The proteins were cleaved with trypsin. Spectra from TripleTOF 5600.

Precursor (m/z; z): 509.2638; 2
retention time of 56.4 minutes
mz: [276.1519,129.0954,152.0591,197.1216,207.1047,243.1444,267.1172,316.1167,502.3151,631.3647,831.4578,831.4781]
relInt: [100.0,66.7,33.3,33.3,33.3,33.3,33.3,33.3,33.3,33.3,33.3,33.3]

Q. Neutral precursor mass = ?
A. Mass (neutral) 1016.513 Da, computed as (m/z − 1.00728) × 2.

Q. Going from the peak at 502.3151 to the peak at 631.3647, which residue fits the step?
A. Here the gap is 129.0496, a match for glutamate (E) with its residue mass of 129.0426.

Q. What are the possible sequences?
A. ADAEELLKE
Estimated probability: 0.99

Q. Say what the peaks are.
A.
276.15  y2 +KE
502.32  y4 +LL
631.36  y5 +E
831.46  y7 +AE
316.12  int(DAE)

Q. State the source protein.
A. Oxygen-evolving enhancer protein 1, chloroplastic (PSBO, P12853), residues 224 to 232; it is shared, with other genes numbering 1.

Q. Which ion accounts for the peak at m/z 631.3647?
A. m/z 631.3647 is labelled y5, which refers to the last 5 residues (ELLKE), charge 1+.